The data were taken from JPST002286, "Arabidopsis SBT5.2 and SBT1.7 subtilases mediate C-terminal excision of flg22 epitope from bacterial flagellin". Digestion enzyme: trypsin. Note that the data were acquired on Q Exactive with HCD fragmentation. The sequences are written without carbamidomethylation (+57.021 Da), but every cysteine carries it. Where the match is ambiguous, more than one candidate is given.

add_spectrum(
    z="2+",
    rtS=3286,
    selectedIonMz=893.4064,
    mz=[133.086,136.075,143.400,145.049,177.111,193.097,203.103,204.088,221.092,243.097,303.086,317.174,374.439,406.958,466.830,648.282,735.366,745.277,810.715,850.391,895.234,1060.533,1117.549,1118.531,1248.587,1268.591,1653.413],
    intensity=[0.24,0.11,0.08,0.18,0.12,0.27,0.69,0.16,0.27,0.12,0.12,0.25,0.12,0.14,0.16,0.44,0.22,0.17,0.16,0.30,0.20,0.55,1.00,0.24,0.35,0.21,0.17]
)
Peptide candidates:
- GYESTMGPIDESKESR (fairly high)
Intensity explained: 44%
Cleavages seen: 6 of 15
Observed mass: 1784.798 Da
Explained peaks: y10 1117.549, y9 1060.533, y11 1248.587, y7 850.391, b2 221.092, a2 193.097, y6 735.366, imm Y 136.075